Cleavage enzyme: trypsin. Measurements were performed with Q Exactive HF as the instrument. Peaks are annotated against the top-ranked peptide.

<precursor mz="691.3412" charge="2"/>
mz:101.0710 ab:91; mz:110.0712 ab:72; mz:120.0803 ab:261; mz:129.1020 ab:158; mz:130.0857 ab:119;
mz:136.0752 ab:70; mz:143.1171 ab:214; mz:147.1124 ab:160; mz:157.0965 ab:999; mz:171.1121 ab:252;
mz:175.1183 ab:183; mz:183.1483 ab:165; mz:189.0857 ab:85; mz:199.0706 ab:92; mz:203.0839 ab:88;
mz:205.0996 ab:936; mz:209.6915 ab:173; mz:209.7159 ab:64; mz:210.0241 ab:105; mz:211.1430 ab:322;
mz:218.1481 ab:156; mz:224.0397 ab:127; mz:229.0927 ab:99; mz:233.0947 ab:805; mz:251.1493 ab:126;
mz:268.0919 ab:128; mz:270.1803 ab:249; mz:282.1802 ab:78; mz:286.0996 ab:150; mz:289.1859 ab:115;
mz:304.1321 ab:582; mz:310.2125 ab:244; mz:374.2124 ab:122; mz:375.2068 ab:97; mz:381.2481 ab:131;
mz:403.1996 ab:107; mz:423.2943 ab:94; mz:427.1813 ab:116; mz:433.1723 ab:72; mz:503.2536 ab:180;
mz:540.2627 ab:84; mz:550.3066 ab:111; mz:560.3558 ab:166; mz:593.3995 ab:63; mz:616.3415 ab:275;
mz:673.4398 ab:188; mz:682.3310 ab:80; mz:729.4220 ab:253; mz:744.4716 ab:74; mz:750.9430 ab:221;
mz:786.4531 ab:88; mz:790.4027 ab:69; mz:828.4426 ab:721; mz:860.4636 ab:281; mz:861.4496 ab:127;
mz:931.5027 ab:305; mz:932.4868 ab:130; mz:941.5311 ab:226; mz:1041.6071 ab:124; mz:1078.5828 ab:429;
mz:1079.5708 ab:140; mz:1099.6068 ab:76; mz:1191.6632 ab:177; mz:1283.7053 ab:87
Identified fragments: y1+ = 175.1183, y3+ = 374.2124, y4+ = 503.2536, y5+ = 616.3415, y6+ = 729.4220, y7+ = 860.4636, y8+ = 931.5027, y9+ = 1078.5828, b2-H2O+ = 199.0706, b3-H2O+ = 286.0996, b4-H2O+ = 433.1723, a2+ = 189.0857, prec-H2O++ = 682.3310, imm(Q) = 101.0710, imm(F) = 120.0803
Possible sequences: {"DTSFAMLLEAQR": "high, 99%"}
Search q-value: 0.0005
Precursor neutral mass: 1380.668 Da
Order not fixed by the main ion series: D1-S3, A10-Q11
Likely interfering peptide: TMAVVAPLVLHLPAEEIAAK (3+), giving y1+ = 147.1124, y2+ = 218.1481, b2+ = 233.0947, y3+ = 289.1859, b3+ = 304.1321, b4+ = 403.1996, y8+ = 828.4426, y9+ = 941.5311, y11+ = 1191.6632